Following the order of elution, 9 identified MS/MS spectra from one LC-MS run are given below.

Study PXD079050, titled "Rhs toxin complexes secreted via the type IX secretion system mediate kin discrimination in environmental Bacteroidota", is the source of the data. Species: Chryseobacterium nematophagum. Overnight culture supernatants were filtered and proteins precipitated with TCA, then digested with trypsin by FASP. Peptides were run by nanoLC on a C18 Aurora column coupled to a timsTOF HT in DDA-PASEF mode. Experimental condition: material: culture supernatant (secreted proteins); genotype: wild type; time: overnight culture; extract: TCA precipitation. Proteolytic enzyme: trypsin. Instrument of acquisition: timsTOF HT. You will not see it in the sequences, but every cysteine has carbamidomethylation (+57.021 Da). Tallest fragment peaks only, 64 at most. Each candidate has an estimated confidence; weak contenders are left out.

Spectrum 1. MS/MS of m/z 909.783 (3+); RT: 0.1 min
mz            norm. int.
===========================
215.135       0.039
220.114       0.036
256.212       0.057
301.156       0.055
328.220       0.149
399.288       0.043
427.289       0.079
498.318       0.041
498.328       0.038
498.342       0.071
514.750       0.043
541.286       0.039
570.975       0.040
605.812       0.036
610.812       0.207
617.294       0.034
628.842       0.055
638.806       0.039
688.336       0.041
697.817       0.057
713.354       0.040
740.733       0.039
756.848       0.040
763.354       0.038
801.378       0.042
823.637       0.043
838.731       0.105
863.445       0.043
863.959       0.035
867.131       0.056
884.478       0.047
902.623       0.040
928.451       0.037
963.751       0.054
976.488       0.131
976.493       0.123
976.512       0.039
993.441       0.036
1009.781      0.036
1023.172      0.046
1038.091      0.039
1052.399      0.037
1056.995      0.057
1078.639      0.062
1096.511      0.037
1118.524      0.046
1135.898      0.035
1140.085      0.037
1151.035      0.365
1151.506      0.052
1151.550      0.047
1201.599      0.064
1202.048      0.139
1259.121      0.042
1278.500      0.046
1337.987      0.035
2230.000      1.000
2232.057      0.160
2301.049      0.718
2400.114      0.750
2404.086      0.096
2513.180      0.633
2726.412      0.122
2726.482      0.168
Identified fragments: 328.22 [b(3)], 427.29 [b(4)], 498.33 [b(5)], 610.81 [y(10)^2+], 976.49 [y(8)], 1151.04 [y(19)^2+], 2230.00 [y(18)], 2301.05 [y(19)], 2400.11 [y(20)], 2513.18 [y(21)]
Putative IDs:
1) TLIVAPYTTHCYSPFPTQCLMVK (good)
Formula: C124H191N29O34S3 | Bonds covered: 6 of 22 | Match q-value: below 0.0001

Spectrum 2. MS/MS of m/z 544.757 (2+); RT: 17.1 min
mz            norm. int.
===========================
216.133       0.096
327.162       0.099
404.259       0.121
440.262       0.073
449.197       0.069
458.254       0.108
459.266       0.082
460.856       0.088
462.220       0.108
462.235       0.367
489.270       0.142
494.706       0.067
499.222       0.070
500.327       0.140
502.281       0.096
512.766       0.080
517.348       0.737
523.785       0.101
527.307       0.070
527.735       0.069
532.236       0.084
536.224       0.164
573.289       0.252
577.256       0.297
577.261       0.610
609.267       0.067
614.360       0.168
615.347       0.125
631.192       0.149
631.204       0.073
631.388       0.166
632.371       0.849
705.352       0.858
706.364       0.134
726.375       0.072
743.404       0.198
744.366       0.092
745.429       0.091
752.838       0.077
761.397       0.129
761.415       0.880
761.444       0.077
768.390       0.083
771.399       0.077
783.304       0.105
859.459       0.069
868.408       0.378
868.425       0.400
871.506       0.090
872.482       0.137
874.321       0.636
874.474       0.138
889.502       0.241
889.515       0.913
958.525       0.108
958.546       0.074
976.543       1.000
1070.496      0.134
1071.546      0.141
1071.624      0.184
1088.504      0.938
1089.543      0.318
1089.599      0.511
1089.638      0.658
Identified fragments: 462.24 [y(4)], 577.26 [y(5)], 609.27 [b(5)-H2O], 705.35 [y(6)], 868.41 [y(7)], 1088.50 [p]
Putative IDs:
1) GYYKDTGER (good)
Formula: C47H69N13O17 | Bonds covered: 4 of 8 | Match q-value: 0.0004

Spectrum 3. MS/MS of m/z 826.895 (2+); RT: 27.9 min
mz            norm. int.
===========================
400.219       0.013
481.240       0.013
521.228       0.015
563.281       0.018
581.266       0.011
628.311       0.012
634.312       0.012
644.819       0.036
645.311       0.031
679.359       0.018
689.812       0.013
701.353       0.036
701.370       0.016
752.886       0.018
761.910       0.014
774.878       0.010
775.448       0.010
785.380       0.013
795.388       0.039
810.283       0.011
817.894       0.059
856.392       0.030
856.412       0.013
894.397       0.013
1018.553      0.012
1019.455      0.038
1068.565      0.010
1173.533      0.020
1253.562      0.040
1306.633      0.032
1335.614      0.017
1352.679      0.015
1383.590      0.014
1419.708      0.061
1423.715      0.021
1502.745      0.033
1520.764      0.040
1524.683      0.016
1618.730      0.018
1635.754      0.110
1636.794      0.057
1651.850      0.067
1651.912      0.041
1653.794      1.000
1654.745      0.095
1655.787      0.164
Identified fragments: 400.22 [b(4)], 481.24 [y(4)], 563.28 [b(5)], 628.31 [y(5)], 634.31 [b(6)], 817.89 [p-H2O^2+], 856.39 [y(7)], 894.40 [b(8)-NH3], 1019.46 [y(8)], 1253.56 [y(10)], 1335.61 [b(11)], 1524.68 [y(13)]
Putative IDs:
1) KAAEYAYNNFYNGK (good)
Formula: C76H105N19O23 | Bonds covered: 8 of 13 | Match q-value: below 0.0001

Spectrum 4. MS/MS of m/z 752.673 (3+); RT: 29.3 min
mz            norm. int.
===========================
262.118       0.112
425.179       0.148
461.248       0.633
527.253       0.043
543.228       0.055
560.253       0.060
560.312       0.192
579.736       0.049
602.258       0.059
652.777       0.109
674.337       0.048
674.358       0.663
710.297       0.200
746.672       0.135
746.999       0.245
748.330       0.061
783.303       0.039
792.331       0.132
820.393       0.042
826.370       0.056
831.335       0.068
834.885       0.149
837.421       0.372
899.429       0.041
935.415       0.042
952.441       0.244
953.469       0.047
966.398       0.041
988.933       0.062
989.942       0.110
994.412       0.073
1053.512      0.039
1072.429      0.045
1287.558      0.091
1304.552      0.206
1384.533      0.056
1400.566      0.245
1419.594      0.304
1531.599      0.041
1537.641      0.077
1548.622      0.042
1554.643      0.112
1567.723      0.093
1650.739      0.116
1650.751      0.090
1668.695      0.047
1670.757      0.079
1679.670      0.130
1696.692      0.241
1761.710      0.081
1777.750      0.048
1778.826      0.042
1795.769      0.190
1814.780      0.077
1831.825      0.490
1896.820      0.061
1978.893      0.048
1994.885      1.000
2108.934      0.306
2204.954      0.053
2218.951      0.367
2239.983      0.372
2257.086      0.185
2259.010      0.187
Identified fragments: 262.12 [b(2)], 425.18 [b(3)], 461.25 [y(4)], 527.25 [y(9)^2+], 560.31 [y(5)], 602.26 [b(9)^2+], 652.78 [b(10)^2+], 674.36 [y(6)], 710.30 [b(11)^2+], 746.67 [p-H2O^3+], 747.00 [p-NH3^3+], 783.30 [b(12)-NH3^2+], 820.39 [y(7)-NH3], 826.37 [y(14)-NH3^2+], 834.89 [y(14)^2+], 837.42 [y(7)], 935.42 [y(8)-NH3], 952.44 [y(8)], 988.93 [y(16)-H2O^2+], 1053.51 [y(9)], 1072.43 [b(8)-NH3], 1304.55 [b(10)], 1419.59 [b(11)], 1567.72 [y(13)], 1650.75 [y(14)-H2O], 1668.70 [a(13)], 1679.67 [b(13)-NH3], 1696.69 [b(13)], 1777.75 [b(14)-H2O], 1795.77 [b(14)], 1814.78 [y(15)-NH3], 1831.83 [y(15)], 1896.82 [b(15)], 1994.89 [y(16)], 2108.93 [y(17)]
Putative IDs:
1) FNYYTRDENTDYNVTANR (firm)
Formula: C97H138N28O35 | Bonds covered: 12 of 17 | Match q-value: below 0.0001

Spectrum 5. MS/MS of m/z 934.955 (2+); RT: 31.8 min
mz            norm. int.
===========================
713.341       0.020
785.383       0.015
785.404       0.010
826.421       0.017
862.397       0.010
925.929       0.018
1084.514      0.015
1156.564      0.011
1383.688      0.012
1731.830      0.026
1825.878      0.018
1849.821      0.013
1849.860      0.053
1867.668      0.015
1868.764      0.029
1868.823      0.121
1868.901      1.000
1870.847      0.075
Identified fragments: 713.34 [b(6)], 785.38 [y(6)], 826.42 [b(7)], 1084.51 [b(10)], 1156.56 [y(10)], 1383.69 [y(12)], 1731.83 [y(15)], 1868.90 [p]
Putative IDs:
1) HQGYNILSGNPSYQYK (good)
Formula: C84H121N23O26 | Bonds covered: 5 of 15 | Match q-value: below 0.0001

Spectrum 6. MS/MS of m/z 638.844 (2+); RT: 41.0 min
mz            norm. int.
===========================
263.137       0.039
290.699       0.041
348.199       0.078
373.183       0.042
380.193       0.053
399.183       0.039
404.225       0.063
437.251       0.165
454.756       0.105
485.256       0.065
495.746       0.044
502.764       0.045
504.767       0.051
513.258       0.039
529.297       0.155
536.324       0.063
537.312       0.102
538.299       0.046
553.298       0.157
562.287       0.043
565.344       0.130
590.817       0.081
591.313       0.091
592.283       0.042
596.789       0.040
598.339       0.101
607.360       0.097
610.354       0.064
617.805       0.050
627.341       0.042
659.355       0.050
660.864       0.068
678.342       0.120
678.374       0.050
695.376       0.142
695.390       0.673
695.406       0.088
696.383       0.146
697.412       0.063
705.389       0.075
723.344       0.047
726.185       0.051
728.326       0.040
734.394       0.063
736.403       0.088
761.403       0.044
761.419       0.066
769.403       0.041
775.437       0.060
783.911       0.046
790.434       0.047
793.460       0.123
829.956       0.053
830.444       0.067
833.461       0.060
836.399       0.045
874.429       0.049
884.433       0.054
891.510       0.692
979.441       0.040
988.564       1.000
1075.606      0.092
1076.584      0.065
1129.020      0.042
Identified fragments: 348.20 [y(5)^2+], 485.26 [y(3)], 529.30 [y(9)-H2O^2+], 538.30 [y(9)^2+], 598.34 [y(4)], 678.37 [y(5)-NH3], 695.39 [y(5)], 891.51 [y(7)], 988.56 [y(8)], 1075.61 [y(9)]
Putative IDs:
1) SNSPPVPIFYR (firm)
Formula: C60H89N15O16 | Bonds covered: 6 of 10 | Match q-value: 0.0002
Another precursor seems to contribute: KEHLVEATNTEVKVYR (3+), giving 437.25 [y(3)], 565.34 [y(4)], 607.36 [b(5)], 736.40 [b(6)], 793.46 [y(6)]

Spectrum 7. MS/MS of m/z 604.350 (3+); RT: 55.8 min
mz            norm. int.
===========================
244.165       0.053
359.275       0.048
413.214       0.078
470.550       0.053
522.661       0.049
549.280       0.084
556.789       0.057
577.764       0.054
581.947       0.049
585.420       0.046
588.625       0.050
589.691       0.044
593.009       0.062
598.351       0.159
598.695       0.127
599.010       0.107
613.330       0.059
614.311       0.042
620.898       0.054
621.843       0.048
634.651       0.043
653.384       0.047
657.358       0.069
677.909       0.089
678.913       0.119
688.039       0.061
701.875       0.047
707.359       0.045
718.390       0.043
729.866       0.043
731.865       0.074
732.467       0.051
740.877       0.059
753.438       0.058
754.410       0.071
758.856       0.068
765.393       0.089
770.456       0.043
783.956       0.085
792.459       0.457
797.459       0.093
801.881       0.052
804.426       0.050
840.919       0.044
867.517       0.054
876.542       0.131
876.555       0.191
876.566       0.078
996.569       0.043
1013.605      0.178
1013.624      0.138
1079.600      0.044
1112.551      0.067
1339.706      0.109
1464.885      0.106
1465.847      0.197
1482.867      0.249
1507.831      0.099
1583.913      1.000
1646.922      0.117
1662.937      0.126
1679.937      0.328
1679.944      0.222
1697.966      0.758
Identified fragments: 598.35 [p-H2O^3+], 677.91 [y(12)^2+], 718.39 [b(13)-NH3^2+], 783.96 [y(14)-NH3^2+], 792.46 [y(14)^2+], 876.56 [y(8)], 1013.62 [y(9)], 1339.71 [b(12)], 1465.85 [y(13)-NH3], 1482.87 [y(13)], 1583.91 [y(14)], 1646.92 [b(15)-H2O], 1679.94 [y(15)-H2O], 1697.97 [y(15)]
Putative IDs:
1) INTQDLIHGAYLIVIK (good)
Formula: C84H139N21O23 | Bonds covered: 7 of 15 | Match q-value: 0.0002

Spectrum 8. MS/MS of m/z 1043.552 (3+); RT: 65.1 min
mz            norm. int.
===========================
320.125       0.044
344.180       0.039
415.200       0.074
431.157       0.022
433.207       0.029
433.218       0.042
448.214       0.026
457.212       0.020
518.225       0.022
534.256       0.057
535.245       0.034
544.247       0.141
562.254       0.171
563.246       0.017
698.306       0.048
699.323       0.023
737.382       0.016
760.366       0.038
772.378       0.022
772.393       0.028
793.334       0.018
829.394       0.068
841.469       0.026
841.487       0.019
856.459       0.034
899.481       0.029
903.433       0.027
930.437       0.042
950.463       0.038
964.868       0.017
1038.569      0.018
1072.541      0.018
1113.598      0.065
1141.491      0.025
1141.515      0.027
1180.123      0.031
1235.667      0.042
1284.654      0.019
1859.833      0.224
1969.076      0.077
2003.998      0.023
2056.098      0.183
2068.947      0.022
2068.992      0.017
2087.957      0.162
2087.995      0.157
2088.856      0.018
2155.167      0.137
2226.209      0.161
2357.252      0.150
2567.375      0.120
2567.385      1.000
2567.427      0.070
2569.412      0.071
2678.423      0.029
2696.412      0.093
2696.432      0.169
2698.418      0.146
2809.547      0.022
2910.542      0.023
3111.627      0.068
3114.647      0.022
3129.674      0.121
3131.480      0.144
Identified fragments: 320.13 [b(3)], 344.18 [internal-TIE], 415.20 [b(4)-H2O], 433.21 [b(4)], 534.26 [a(5)], 544.25 [b(5)-H2O], 562.25 [b(5)], 772.39 [b(7)], 903.43 [b(8)], 1113.60 [y(21)^2+], 1235.67 [y(23)^2+], 1969.08 [y(18)], 2056.10 [y(19)], 2155.17 [y(20)], 2226.21 [y(21)], 2357.25 [y(22)], 2567.39 [y(24)], 2678.42 [y(25)-H2O], 2696.43 [y(25)], 2910.54 [y(27)]
Putative IDs:
1) SMTIEPIMAVSPTLILASEKDINPELMGK (good)
Formula: C137H234N32O44S3 | Bonds covered: 10 of 28 | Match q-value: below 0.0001
Another precursor seems to contribute: LNPASNYSVSEQVYSTGDR (2+), giving 448.21 [y(4)], 535.25 [y(5)], 760.37 [b(7)], 1141.52 [y(10)], 1859.83 [y(17)]

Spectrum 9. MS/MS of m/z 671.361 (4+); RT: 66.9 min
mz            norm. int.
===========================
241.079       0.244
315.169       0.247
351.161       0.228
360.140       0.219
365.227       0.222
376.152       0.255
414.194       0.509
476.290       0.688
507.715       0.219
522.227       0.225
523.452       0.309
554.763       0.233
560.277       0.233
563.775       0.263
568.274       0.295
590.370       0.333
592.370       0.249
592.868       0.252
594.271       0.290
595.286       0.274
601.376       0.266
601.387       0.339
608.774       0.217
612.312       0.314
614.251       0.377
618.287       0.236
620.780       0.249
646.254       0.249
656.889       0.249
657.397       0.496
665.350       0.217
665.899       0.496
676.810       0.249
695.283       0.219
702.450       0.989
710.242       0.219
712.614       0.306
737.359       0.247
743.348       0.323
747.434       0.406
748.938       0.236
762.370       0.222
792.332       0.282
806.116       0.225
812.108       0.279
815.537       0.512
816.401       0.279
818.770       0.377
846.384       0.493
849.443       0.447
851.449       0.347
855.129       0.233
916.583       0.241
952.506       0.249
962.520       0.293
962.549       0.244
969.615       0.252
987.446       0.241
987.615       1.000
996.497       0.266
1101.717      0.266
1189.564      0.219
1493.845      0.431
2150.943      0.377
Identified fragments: 315.17 [internal-LNS], 360.14 [b(3)], 476.29 [y(4)], 592.37 [y(11)-H2O^2+], 592.87 [y(11)-NH3^2+], 595.29 [b(11)^2+], 601.38 [y(11)^2+], 656.89 [y(12)-H2O^2+], 657.40 [y(12)-NH3^2+], 665.90 [y(12)^2+], 676.81 [b(12)^2+], 702.45 [y(6)], 743.35 [b(7)-H2O], 747.43 [y(13)^2+], 815.54 [y(7)], 916.58 [y(8)], 952.51 [y(17)-H2O^2+], 969.62 [y(9)-H2O], 987.62 [y(9)], 1189.56 [b(11)], 1493.85 [y(13)]
Putative IDs:
1) TEESKSVEADLYETLATLLLNSKK (good)
Formula: C117H196N28O43 | Bonds covered: 9 of 23 | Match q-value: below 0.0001